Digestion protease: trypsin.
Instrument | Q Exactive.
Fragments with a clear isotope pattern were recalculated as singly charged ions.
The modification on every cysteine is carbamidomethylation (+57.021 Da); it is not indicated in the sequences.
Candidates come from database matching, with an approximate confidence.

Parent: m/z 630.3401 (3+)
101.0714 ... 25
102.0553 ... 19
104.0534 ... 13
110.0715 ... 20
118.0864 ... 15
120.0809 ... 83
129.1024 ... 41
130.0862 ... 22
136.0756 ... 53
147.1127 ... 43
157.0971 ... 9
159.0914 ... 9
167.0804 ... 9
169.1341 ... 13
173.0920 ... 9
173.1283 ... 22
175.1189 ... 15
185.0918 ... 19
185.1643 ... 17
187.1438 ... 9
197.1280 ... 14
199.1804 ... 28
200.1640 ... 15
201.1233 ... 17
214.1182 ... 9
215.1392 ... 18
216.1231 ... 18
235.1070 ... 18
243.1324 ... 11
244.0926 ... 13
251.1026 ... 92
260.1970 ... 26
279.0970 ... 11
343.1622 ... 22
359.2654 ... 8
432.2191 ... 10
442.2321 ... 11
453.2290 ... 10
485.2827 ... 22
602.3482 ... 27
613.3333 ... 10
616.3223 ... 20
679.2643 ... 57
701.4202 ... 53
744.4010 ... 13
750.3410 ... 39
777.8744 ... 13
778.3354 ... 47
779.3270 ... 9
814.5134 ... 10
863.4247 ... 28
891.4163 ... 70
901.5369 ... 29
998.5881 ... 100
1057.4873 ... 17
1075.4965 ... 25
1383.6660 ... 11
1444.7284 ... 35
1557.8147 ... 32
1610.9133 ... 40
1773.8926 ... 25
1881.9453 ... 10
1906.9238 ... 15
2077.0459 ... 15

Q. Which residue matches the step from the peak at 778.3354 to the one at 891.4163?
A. Gap 113.0809: leucine or isoleucine (L/I), residue mass 113.0841.

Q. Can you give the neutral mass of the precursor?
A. 1887.998 Da [(m/z − 1.00728) × 3].

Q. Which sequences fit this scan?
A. {"DYDERVLPSIVNEVLK": "high, 99%"}

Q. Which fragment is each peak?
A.
102.0553: immonium E
129.1024: y1-H2O
130.0862: y1-NH3
136.0756: immonium Y
147.1127: y1
157.0971: internal PS-CO
167.0804: internal PS-H2O
173.1283: internal SI-CO
185.0918: internal PS
201.1233: internal SI
214.1182: internal VN
244.0926: internal NE
251.1026: a2
260.1970: y2
279.0970: b2
343.1622: internal VNE
359.2654: y3
442.2321: internal VNEV
602.3482: y5
679.2643: b5
701.4202: y6
750.3410: a6
778.3354: b6
863.4247: a7
891.4163: b7
901.5369: y8
998.5881: y9
1057.4873: b9-H2O
1075.4965: b9
1610.9133: y14

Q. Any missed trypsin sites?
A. 1 found, after R5.

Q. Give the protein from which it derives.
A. Prohibitin (phb2b, F1R9C6), residues 135 to 150 (not unique: other genes encoding it, 1).